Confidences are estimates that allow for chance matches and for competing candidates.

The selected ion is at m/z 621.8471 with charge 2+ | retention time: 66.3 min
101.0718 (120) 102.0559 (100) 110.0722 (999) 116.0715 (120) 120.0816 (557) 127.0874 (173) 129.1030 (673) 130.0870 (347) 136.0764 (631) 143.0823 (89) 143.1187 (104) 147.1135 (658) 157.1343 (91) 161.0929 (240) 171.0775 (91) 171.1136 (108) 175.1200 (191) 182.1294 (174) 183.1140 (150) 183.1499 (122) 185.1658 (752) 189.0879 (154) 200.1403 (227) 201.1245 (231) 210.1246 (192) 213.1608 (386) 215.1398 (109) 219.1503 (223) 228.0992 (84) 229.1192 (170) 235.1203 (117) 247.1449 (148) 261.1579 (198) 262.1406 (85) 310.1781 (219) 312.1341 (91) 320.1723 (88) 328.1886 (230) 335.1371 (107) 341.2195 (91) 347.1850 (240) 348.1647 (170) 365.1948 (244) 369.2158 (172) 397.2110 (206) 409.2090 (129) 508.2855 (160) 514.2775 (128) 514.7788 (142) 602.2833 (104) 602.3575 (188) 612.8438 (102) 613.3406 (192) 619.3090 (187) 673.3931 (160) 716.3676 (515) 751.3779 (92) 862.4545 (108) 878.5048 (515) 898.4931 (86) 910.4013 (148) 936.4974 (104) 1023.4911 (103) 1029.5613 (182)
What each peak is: 147.1135 y1 +K; 310.1781 y2 +Y; 397.2110 y3 +S; 878.5048 y8; 508.2855 y9(2+) +H; 365.1948 b3 +QVH; 129.1030 y1-H2O; 130.0870 y1-NH3; 210.1246 b2-H2O; 347.1850 b3-H2O; 348.1647 b3-NH3; 101.0718 a1; 200.1403 a2; 612.8438 parent-H2O(2+); 613.3406 parent-NH3(2+); 143.1187 internal GL-CO; 171.1136 internal GL; 183.1140 internal IS-H2O; 201.1245 internal IS; 235.1203 internal HP; 369.2158 internal PTGL; 110.0722 immonium H; 136.0764 immonium Y
Suggested sequence: QVHPTGLISYK [high]
PTMs: none
Error: +2.3 ppm
Matched intensity: 48%
Bonds covered: 5 of 10
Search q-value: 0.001
From protein: Fumarate reductase (OSM2, Q5AKX2)
Organism: Candida albicans
Order not fixed by the main ion series: Q1-V2, P4-I8

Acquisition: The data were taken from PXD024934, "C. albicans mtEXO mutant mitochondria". Species: Candida albicans. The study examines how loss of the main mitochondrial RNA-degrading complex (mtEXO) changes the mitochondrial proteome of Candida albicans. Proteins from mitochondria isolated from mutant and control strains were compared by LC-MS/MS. Conditions of this sample: material: isolated mitochondria; extract: FASP trypsin digest. Protease for the digest: trypsin. Measured on LTQ Orbitrap Elite (HCD).